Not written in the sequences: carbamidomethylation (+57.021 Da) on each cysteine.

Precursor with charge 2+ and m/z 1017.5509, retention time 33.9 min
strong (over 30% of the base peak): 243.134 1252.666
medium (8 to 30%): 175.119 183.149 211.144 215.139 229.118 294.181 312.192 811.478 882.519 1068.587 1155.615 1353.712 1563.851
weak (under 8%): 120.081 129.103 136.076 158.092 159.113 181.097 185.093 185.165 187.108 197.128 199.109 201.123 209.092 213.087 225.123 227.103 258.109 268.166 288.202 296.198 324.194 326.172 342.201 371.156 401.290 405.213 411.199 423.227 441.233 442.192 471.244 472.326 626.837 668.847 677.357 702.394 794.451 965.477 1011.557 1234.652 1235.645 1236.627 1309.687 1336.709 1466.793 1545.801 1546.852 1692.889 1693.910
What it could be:
- ELVEPLTPSGEAPNQALLR	99%
Modifications: none
Calculated mass: 2033.0793 Da
Mass error: +3.9 ppm
Matched intensity: 87%
Organism: Homo sapiens
Precursor neutral mass: 2033.087 Da
Residues whose order the peaks leave open: E1-L2, P13-Q15
Explained peaks:
175.119: y1
288.202: y2
401.290: y3
472.326: y4
811.478: y7
882.519: y8
1011.557: y9
1068.587: y10
1155.615: y11
1252.666: y12
626.837: y12²⁺
1353.712: y13
677.357: y13²⁺
1466.793: y14
1563.851: y15
1692.889: y16
243.134: b2
342.201: b3
471.244: b4
158.092: y1-NH3
794.451: y7-NH3
1234.652: y12-H2O
1235.645: y12-NH3
668.847: y13-NH3²⁺
225.123: b2-H2O
324.194: b3-H2O
215.139: a2
181.097: int(TP-H2O)
183.149: int(PL-CO)
185.093: int(PS)
199.109: int(TP)
201.123: int(VE-CO)
209.092: int(EP-H2O)
211.144: int(PL)
227.103: int(EP)
229.118: int(VE)
258.109: int(GEA)
294.181: int(PLT-H2O)
312.192: int(PLT)
326.172: int(VEP)
371.156: int(PSGE)
411.199: int(APNQ)
441.233: int(EPLT)
442.192: int(PSGEA)

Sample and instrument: The sample is from Homo sapiens. Experimental condition: strain: MDA-MB-468; material: cell lysate; extract: anti-Flag immunopurification, on-bead digest. Protein cleavage by trypsin. Spectra from Q Exactive Plus, fragmentation method HCD.